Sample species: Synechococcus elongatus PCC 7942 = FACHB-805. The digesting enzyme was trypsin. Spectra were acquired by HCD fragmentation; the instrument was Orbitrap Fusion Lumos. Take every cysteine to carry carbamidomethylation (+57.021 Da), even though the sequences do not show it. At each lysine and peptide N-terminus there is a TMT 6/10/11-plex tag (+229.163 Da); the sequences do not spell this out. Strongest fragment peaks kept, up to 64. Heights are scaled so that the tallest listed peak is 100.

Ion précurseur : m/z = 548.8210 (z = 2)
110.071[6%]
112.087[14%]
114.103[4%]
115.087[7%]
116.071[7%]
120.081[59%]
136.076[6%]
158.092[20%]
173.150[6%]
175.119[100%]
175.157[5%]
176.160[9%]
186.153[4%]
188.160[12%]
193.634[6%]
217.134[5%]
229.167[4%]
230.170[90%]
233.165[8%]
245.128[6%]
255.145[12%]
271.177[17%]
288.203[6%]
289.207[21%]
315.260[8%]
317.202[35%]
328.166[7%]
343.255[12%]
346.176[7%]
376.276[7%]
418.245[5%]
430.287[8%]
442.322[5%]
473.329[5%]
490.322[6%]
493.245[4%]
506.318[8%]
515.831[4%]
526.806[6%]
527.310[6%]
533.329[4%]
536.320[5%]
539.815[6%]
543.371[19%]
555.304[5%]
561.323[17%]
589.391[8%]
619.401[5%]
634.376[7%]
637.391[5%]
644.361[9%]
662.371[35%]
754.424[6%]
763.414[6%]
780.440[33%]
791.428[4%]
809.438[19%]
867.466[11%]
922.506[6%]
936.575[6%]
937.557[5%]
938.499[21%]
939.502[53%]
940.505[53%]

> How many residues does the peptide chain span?
Residue count: 7.

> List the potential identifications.
SPFTFLR (confidence 0.99)

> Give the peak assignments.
{"112.087": "immonium R-NH3", "120.081": "immonium F", "158.092": "y1-NH3", "175.119": "y1", "217.134": "internal PF-CO", "230.170": "whole tag", "245.128": "internal PF", "271.177": "y2-NH3", "288.203": "y2", "289.207": "a1", "317.202": "b1", "328.166": "internal PFT-H2O", "346.176": "internal PFT", "418.245": "y3-NH3", "493.245": "internal PFTF", "533.329": "a3", "536.320": "y4", "539.815": "parent-H2O++", "561.323": "b3", "634.376": "a4", "644.361": "b4-H2O", "662.371": "b4", "763.414": "y6-NH3", "780.440": "y6", "791.428": "b5-H2O", "809.438": "b5"}